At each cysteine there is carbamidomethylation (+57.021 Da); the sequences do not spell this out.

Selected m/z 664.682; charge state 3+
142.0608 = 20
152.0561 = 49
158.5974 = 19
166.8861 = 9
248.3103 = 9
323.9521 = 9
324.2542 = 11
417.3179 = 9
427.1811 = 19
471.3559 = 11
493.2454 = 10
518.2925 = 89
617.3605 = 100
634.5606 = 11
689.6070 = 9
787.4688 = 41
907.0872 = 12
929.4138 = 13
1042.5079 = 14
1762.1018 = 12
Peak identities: int(PAEE) at 427.18; y5+ at 518.29; y6+ at 617.36; y8+ at 787.47; b9+ at 1042.51
Candidate sequences:
#1 EPLYPAEEIYGIVGSNLK	very likely, 90%
PTMs: none | Chemical formula: C92H142N20O29 | Calculated mass: 1991.0252 Da | Backbone bonds with an ion: 4 of 17 | Protein match: Probable methylcrotonoyl-CoA carboxylase beta chain, mitochondrial (mccc-2, P34385) | Position in protein: 354-371 | Species: Caenorhabditis elegans | Termini: one end was not made by the enzyme | Residues the ladder does not order: E1-I9, G11-I12, G14-K18

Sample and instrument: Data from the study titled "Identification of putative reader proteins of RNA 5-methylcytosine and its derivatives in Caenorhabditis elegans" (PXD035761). The material is from Caenorhabditis elegans. Conditions of this sample: material: whole worm lysate, RNA bait pulldown; time: gravid adult; medium: NGM plates with E. coli HB101. Protein cleavage by trypsin. Instrument: Q Exactive. Fragments with a clear isotope pattern were recalculated as singly charged ions.